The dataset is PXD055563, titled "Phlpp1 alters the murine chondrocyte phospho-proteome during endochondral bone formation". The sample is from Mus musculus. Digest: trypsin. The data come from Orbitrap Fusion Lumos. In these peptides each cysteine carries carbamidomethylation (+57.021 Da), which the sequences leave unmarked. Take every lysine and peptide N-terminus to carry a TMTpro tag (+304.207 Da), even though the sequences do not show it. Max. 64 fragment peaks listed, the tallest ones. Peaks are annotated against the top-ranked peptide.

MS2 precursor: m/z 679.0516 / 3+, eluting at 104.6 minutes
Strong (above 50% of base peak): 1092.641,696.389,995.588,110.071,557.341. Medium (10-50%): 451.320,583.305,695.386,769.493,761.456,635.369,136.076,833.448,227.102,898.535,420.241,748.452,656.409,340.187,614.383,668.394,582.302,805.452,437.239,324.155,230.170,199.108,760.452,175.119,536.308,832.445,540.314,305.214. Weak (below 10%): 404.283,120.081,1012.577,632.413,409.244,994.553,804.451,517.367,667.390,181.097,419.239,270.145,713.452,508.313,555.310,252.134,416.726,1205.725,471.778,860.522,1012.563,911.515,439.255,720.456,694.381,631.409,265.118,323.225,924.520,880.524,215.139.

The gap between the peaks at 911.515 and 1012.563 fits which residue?
The two peaks differ by 101.048; this matches threonine (T), residue mass 101.048.

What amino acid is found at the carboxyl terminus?
It is lysine (K).

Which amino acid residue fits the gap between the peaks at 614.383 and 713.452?
Gap of 99.069 observed, consistent with residue mass 99.068 for valine (V).

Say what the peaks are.
120.081 is immonium F | 136.076 is immonium Y | 305.214 is tag ion | 451.320 is y1 | 614.383 is y2 | 635.369 is b3 | 713.452 is y3 | 720.456 is a4 | 748.452 is b4 | 860.522 is y4 | 911.515 is b5 | 994.553 is b6-H2O | 1012.563 is b6

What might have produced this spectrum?
TTQIYTYFVYK (99%)